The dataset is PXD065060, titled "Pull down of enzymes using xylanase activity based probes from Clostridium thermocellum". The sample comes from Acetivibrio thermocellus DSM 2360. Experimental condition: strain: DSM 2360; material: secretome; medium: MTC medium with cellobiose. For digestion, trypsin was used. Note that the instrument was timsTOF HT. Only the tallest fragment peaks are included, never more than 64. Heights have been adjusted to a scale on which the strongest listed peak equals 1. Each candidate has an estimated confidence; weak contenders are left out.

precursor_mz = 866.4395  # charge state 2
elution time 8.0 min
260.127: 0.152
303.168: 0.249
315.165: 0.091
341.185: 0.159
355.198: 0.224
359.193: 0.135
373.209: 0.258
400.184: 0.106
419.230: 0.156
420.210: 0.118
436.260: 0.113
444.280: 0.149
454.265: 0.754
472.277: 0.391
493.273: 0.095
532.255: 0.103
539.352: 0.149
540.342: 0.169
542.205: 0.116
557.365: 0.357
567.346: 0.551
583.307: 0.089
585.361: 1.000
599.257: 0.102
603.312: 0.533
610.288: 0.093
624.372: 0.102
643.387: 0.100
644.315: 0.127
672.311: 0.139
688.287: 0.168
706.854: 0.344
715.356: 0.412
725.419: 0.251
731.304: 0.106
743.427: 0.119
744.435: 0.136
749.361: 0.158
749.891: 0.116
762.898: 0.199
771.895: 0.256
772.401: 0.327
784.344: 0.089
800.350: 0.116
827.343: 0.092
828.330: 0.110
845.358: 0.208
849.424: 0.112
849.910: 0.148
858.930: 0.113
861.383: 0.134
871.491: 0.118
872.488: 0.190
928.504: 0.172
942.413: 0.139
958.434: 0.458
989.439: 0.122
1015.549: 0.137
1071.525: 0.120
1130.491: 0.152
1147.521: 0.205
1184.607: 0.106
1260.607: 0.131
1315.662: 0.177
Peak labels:
* 585.361 = b6
* 454.265 = b5-H2O
* 567.346 = b6-H2O
* 472.277 = b5
* 557.365 = a6
* 373.209 = b4
* 725.419 = b8-H2O
* 303.168 = y3
* 355.198 = b4-H2O
* 1147.521 = y11
* 1315.662 = b13
* 928.504 = b10
* 1130.491 = y11-NH3
* 444.280 = a5
* 1015.549 = b11
* 359.193 = internal-TGTV
* 861.383 = y8
* 1260.607 = y12
* 989.439 = y9
* 743.427 = b8
* 871.491 = b9
* 400.184 = y4-NH3
* 1184.607 = b12-NH3
* 624.372 = b7-H2O
First choice: LTGTVIGTQGSWNNIGN
Confidence: 99%
Chemical formula: C74H118N22O26; Mass error: +3.3 ppm; Protein: Carbohydrate binding family 6 (Cthe_2193, A3DHG6); Position in protein: 743-759; Organism: Acetivibrio thermocellus